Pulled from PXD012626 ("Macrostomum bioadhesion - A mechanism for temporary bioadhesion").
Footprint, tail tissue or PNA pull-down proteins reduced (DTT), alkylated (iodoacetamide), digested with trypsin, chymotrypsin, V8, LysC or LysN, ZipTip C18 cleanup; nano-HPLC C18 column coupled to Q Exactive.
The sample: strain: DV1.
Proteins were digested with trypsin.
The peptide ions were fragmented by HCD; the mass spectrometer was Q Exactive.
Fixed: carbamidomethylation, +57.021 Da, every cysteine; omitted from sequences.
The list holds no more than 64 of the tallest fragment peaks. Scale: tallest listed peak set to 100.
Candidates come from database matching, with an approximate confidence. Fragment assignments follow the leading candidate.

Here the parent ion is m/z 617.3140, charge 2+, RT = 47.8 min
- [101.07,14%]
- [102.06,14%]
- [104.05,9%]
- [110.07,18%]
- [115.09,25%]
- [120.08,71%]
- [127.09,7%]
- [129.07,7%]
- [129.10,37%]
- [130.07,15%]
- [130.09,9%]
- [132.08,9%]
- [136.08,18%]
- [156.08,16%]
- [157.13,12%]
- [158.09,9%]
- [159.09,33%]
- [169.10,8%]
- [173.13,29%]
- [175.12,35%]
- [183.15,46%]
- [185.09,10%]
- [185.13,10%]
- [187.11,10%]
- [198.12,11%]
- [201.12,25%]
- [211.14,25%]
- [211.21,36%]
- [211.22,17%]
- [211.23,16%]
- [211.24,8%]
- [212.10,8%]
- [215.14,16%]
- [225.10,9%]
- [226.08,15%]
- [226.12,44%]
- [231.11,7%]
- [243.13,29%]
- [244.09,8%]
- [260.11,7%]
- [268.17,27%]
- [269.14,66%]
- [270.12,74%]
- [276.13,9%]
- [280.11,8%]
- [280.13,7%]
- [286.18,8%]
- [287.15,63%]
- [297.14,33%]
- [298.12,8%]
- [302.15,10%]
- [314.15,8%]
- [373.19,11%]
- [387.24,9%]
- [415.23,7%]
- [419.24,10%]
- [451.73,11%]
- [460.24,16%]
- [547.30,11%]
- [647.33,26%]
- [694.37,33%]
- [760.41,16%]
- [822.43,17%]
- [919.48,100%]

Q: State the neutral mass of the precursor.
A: By the relation M = (m/z − 1.00728) × 2, M is 1232.613 Da.

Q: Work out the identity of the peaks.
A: y1 (175.12), y3 (419.24), y4 (547.30), y5 (694.37), y6 (822.43), y7 (919.48), y7++ (460.24), y1-NH3 (158.09), y7-NH3++ (451.73), b2-H2O (297.14), b2-NH3 (298.12), a1 (101.07), a2 (287.15), int PQF (373.19), immonium M (104.05), immonium F (120.08), immonium W (159.09)

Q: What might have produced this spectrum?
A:
1) QWPQFQMLR (confident, 99%)

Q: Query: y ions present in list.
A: y1, y3, y4, y5, y6 and y7.

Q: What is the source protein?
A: UV excision repair protein RAD23 (A0A1I8IHX8), residues 281 to 289 (shared; other genes: 4).